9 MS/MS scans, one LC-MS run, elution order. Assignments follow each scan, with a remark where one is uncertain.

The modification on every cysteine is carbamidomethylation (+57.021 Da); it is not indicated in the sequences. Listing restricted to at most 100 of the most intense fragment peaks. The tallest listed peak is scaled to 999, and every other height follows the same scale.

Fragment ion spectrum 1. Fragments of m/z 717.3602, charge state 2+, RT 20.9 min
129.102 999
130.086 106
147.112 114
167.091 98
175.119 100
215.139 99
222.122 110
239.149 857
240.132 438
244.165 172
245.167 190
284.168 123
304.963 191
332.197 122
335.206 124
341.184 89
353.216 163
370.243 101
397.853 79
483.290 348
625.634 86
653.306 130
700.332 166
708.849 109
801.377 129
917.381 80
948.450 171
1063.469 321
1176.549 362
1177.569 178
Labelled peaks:
147.11	y1
284.17	y2
341.18	y3
700.33	y7
801.38	y8
948.45	y9
1063.47	y10
1176.55	y11
370.24	b3
129.10	y1-H2O
130.09	y1-NH3
239.15	b2-H2O
240.13	b2-NH3
353.22	b3-NH3
ID: QKLDFTGNSTGHK picked at isotope +1
Assignment confidence: 0.99
Other contenders: none
Cleavages seen: 8 of 12

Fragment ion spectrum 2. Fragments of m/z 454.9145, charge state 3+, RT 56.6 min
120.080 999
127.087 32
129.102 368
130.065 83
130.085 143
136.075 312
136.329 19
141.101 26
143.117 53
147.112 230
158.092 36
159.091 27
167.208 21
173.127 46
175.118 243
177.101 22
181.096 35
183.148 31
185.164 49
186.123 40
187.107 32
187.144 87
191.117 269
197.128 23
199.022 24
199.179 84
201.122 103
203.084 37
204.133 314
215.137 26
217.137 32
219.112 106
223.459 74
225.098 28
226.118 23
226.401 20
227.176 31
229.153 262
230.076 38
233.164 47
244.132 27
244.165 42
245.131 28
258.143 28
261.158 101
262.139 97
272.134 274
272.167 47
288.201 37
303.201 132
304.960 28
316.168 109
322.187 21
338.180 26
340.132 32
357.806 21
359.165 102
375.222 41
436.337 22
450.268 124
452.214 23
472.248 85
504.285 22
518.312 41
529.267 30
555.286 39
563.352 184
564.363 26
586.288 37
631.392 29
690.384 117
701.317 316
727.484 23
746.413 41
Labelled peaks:
147.11	y1
204.13	y2
303.20	y3
450.27	y4
563.35	y5
272.13	b2
359.17	b3
472.25	b4
529.27	b5
586.29	b6
701.32	b7
129.10	y1-H2O
130.09	y1-NH3
186.12	y2-H2O
187.11	y2-NH3
173.13	internal SL-CO
201.12	internal SL
230.08	internal GGD
233.16	internal LF-CO
258.14	internal SLG
261.16	internal LF
120.08	immonium F
ID: RN(deam)SLGGDVLFVGK
Assignment confidence: 0.90
Other contenders: none
Cleavages seen: 11 of 12

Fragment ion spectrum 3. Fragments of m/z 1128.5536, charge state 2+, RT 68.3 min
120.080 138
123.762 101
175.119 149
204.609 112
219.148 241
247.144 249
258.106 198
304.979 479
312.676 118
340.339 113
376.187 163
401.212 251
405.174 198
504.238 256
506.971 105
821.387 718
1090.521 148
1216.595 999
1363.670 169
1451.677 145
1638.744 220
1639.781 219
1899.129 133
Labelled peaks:
175.12	y1
401.21	y3
821.39	y7
1216.60	y11
247.14	b2
376.19	b3
504.24	b4
1363.67	b12
219.15	a2
258.11	internal EQ
405.17	internal FEQ
120.08	immonium F
ID: VFEQISTSFPNLAPEGHPER picked at isotope +1
Assignment confidence: 0.90
Other contenders: none
Cleavages seen: 8 of 19

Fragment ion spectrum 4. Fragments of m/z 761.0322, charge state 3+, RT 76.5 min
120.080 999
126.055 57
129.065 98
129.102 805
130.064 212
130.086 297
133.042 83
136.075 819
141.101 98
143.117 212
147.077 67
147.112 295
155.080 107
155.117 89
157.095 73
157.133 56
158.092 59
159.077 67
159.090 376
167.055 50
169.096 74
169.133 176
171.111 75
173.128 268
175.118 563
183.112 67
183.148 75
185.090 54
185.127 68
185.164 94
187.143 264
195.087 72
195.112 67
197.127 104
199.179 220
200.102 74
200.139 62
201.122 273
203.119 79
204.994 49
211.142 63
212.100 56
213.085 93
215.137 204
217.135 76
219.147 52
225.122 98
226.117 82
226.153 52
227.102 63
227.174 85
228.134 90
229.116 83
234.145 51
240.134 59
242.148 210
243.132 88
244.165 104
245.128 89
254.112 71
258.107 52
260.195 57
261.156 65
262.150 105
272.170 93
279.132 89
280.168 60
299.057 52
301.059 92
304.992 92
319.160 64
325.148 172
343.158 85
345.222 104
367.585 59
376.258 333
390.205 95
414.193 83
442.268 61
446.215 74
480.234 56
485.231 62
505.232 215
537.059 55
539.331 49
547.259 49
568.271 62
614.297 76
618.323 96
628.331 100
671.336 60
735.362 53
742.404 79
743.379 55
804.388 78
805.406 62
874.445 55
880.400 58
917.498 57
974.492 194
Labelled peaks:
175.12	y1
262.15	y2
390.21	y4
505.23	y5
618.32	y6
804.39	y7
917.50	y8
974.49	y9
171.11	b2
158.09	y1-NH3
245.13	y2-NH3
240.13	b3-H2O
143.12	a2
133.04	immonium C(cam)
159.09	immonium W
ID: VASENSGLSTCTVGLWIDAGSR picked at isotope +1
Assignment confidence: 0.90
Other contenders: none
Cleavages seen: 9 of 21

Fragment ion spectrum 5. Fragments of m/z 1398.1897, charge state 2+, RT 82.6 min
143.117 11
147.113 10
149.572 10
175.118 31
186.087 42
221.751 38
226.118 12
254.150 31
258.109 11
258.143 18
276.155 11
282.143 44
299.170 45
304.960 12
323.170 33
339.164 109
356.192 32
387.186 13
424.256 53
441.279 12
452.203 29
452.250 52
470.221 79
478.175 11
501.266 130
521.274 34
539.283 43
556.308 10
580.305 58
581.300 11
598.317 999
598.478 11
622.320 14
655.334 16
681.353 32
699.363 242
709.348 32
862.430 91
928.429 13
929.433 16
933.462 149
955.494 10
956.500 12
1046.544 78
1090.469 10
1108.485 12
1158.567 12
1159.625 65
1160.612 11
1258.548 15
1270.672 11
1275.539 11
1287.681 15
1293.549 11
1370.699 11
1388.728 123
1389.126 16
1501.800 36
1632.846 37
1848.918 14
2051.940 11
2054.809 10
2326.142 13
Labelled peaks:
147.11	y1
276.16	y2
501.27	y4
598.32	y5
699.36	y6
862.43	y7
933.46	y8
1046.54	y9
1159.63	y10
1287.68	y11
1388.73	y12
1501.80	y13
1632.85	y14
1848.92	y16
2326.14	y21
186.09	b2
299.17	b3
356.19	b4
556.31	b6
1293.55	b13
258.14	y2-H2O
387.19	y3-NH3
580.31	y5-H2O
581.30	y5-NH3
681.35	y6-H2O
1270.67	y11-NH3
1370.70	y12-H2O
282.14	b3-NH3
339.16	b4-NH3
452.25	b5-NH3
539.28	b6-NH3
928.43	b10-H2O
929.43	b10-NH3
1275.54	b13-H2O
226.12	internal PQ
258.11	internal QE
323.17	internal PPQ
ID: QGIGLSTSSDSEMITQLLAYTPPQEK picked at isotope +1
Assignment confidence: 0.99
Other contenders: none
Cleavages seen: 19 of 25

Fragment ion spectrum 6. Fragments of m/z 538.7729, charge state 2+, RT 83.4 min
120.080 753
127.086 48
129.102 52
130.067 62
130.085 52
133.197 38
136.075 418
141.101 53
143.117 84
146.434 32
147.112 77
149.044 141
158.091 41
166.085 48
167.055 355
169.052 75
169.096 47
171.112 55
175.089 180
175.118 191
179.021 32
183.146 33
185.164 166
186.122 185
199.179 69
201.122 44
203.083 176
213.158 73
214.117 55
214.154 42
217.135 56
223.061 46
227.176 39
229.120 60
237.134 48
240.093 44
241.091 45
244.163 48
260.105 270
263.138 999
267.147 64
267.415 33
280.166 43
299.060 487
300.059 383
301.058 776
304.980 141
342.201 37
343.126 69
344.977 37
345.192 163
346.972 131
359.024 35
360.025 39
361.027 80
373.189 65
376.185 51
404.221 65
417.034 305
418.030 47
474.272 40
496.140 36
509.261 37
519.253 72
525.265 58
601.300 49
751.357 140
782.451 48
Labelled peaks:
166.09	y1
263.14	y2
203.08	b2
260.11	b3
373.19	b4
601.30	b6
175.09	a2
345.19	a4
342.20	internal ILD
120.08	immonium F
ID: MAGILDVNPF
Assignment confidence: 0.99
Other contenders: none
Cleavages seen: 6 of 9 | Peptide ends: one end was not made by the enzyme

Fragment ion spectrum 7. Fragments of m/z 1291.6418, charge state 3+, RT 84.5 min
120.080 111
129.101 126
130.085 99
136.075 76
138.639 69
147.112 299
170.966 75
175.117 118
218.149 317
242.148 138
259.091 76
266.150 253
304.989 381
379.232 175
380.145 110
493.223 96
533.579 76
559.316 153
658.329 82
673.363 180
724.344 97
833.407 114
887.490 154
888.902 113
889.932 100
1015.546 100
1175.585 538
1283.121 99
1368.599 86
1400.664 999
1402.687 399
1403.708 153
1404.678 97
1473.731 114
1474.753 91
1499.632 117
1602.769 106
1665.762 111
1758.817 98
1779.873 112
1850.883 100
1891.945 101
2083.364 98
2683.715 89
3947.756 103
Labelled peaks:
147.11	y1
218.15	y2
559.32	y5
673.36	y6
887.49	y8
1015.55	y9
1175.59	y10
1402.69	y12
1473.73	y13
1602.77	y14
380.15	b3
493.22	b4
1400.66	b13
833.41	b16 2+
889.93	b17 2+
1891.95	b18
129.10	y1-H2O
130.09	y1-NH3
1283.12	b24-H2O 2+
259.09	internal EE
266.15	internal APP
379.23	internal PPAI
120.08	immonium F
136.08	immonium Y
ID: YDTILVEVSGHDAPPAILTFEEANLCQTLNNNIAK picked at isotope +2
Assignment confidence: 0.90
Other contenders: none
Cleavages seen: 16 of 34

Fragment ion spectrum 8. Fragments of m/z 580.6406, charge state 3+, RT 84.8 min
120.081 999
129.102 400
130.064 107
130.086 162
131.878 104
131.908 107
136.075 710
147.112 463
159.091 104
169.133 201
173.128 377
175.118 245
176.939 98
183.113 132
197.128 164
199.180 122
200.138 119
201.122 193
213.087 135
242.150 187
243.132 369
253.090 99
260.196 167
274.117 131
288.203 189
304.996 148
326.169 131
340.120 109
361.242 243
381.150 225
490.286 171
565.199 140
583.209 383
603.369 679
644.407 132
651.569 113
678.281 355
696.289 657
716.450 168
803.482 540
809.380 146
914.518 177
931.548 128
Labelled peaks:
147.11	y1
260.20	y2
361.24	y3
490.29	y4
603.37	y5
716.45	y6
803.48	y7
931.55	y8
381.15	b3
583.21	b5
696.29	b6
809.38	b7
129.10	y1-H2O
130.09	y1-NH3
914.52	y8-NH3
565.20	b5-H2O
678.28	b6-H2O
173.13	internal SI-CO
183.11	internal SI-H2O
201.12	internal SI
242.15	internal LQ
243.13	internal LE
253.09	internal HN(deam)
ID: NEHN(deam)SILQSLLETLK
Assignment confidence: 0.80
Other contenders: N(deam)EHNSILQSLLETLK 0.15
The doubt is over which residue is modified.

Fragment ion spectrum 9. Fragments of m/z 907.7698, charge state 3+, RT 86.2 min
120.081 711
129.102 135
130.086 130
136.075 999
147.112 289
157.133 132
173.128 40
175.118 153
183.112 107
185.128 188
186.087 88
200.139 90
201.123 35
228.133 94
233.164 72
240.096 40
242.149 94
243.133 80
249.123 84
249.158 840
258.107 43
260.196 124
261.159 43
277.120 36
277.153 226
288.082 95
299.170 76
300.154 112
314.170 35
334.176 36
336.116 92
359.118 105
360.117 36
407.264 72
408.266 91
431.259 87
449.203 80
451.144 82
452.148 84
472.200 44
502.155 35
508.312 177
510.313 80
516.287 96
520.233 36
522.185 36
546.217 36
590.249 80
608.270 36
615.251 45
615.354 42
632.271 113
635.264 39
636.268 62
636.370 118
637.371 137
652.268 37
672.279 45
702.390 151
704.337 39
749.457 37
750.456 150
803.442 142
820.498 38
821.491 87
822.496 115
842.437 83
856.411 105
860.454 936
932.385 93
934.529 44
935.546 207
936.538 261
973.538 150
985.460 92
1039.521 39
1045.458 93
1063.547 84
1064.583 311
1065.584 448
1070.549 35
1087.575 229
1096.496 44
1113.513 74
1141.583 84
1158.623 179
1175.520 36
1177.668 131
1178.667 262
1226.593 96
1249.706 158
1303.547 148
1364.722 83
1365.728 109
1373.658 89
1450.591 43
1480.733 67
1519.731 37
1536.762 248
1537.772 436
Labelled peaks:
175.12	y1
516.29	y4
615.35	y5
702.39	y6
803.44	y7
860.45	y8
973.54	y9
1087.58	y10
1158.62	y11
632.27	b6
932.39	b9
1045.46	b10
1303.55	b12
1450.59	b13
842.44	y8-H2O
1070.55	y10-NH3
1141.58	y11-NH3
502.16	b5-NH3
615.25	b6-NH3
299.17	internal GQL
472.20	internal ENLN(deam)
120.08	immonium F
ID: MGSENLN(deam)GQLEEFLANIGTSVQNVR
Assignment confidence: 0.95
Other contenders: none
Cleavages seen: 14 of 24

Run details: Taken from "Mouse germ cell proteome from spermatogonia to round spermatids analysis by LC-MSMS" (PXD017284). The sample comes from Mus musculus. Conditions of this sample: material: male germ cells; fraction: fraction 3. The proteins were cleaved with trypsin. Precursors were fragmented using HCD; instrument: Q Exactive HF.